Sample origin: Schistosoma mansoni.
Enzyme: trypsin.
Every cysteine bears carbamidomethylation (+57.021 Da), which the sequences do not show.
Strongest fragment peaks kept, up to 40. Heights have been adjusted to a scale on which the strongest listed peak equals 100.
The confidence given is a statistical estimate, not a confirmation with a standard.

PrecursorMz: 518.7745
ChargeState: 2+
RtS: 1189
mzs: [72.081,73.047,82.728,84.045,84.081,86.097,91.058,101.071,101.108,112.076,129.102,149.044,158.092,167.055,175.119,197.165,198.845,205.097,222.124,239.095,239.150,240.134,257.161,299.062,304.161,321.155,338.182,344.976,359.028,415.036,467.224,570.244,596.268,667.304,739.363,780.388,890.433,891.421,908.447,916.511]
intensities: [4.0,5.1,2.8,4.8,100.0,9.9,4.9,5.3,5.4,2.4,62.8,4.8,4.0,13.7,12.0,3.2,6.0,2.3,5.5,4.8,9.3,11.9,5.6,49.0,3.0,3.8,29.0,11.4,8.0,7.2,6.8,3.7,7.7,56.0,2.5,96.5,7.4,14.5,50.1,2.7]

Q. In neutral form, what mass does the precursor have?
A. A neutral mass of 1035.534 Da follows from (m/z − 1.00728) × 2.

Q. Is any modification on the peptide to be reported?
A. None to report.

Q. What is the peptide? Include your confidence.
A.
* KQIAEEYR - 99%

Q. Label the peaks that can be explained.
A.
Imm-E-H2O 84.05
Imm-K-NH3 84.08
Imm-L/I 86.10
Imm-Q 101.07
a1 101.11
y1-NH3 158.09
y1 175.12
b2-H2O 239.15
b2-NH3 240.13
b2 257.16
y2-NH3 321.16
y2 338.18
y3 467.22
y4 596.27
y5 667.30
y6 780.39
y7-H2O 890.43
y7-NH3 891.42
y7 908.45